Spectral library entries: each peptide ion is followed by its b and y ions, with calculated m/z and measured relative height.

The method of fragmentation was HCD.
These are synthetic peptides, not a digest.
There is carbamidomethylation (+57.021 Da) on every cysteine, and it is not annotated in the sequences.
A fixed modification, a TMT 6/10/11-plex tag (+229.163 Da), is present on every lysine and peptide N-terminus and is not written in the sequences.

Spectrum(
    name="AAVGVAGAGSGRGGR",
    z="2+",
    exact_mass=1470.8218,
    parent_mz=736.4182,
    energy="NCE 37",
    moz=[175.119, 289.162, 301.207, 372.244, 445.263, 471.313, 528.334, 592.341, 627.403, 649.362, 698.440, 755.461, 774.397, 826.498, 845.434, 944.502, 1001.523, 1171.629],
    intensity=[270, 250, 709, 999, 120, 869, 519, 240, 639, 529, 340, 100, 190, 130, 490, 240, 430, 120],
    label=["y1", "y3", "b1", "b2", "y4", "b3", "b4", "b12++", "b5", "b14++", "b6", "b7", "y9", "b8", "y10", "y11", "y12", "y14"]
)

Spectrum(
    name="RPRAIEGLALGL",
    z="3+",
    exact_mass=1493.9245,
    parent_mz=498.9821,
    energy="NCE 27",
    moz=[132.102, 189.123, 302.207, 476.798, 505.309, 561.851, 597.369, 653.911, 682.422],
    intensity=[220, 549, 80, 40, 20, 140, 999, 829, 480],
    label=["y1", "y2", "y3", "b6++", "b7++", "b8++", "b9++", "b10++", "b11++"]
)

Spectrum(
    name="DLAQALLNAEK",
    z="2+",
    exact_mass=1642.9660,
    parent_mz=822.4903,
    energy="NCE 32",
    moz=[345.197, 376.276, 458.281, 505.318, 529.318, 576.355, 657.377, 690.398, 728.414, 803.482, 841.498, 916.567, 954.582, 987.604, 1068.625, 1115.662, 1139.662, 1186.699, 1268.705, 1299.783],
    intensity=[929, 999, 709, 370, 809, 400, 729, 699, 719, 639, 639, 350, 320, 350, 130, 200, 100, 180, 120, 120],
    label=["b1", "y1", "b2", "y2", "b3", "y3", "b4", "y4", "b5", "y5", "b6", "y6", "b7", "y7", "b8", "y8", "b9", "y9", "b10", "y10"]
)